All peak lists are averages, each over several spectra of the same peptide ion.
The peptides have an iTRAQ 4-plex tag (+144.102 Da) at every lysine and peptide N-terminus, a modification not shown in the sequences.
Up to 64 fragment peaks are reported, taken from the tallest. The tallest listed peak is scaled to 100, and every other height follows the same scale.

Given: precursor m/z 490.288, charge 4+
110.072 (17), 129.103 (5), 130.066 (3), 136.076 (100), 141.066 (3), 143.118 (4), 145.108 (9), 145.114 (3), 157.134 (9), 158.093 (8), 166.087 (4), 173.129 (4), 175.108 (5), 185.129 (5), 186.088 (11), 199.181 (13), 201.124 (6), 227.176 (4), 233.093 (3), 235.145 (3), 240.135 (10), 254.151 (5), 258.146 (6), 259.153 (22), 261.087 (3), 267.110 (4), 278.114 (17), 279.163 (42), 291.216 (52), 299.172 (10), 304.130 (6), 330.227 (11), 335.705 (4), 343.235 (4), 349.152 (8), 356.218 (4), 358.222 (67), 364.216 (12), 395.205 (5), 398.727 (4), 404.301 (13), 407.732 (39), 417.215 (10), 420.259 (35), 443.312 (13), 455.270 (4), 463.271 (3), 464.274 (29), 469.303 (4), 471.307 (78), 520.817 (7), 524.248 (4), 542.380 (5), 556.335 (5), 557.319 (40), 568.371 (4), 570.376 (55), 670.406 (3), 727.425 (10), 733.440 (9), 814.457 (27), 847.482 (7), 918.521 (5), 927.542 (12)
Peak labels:
136.076 imm Y
471.307 b3
358.222 b2
570.376 b4
291.216 y1
279.163 y3++
557.319 y3
407.732 y6++
420.259 y2
464.274 y7++
814.457 y6
259.153 b1
278.114 internal YN
110.072 imm H
199.181 internal II-CO
443.312 a3
927.542 y7
364.216 y5++
186.088 internal NA
330.227 a2
727.425 y5
240.135 internal ISG-H2O
299.172 internal NAI
733.440 b5
157.134 internal AI-CO
145.108 tag ion
158.093 internal NA-CO
349.152 internal YNA
520.817 y8++
847.482 b6
258.146 internal ISG
201.124 internal IS
185.129 internal AI
395.205 internal SGIH
556.335 y9++
542.380 a4
918.521 b7
227.176 internal II
335.705 y4++
398.727 y6-H2O++
267.110 internal HE
455.270 y7-H2O++
173.129 internal IS-CO
670.406 y4
Assignment: NVIVYNAIISGIHEK (secure, 99%)
PTMs: only the fixed ones
Molecular formula: C84[13C]6H148N22[15N]2O24
Theoretical neutral mass: 1957.1240 Da
Share of listed intensity explained: 90%
Bonds covered: 14 of 14
Stretches of unproven order: none

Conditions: Derived from Plasmodium falciparum. Ions fragmented via HCD.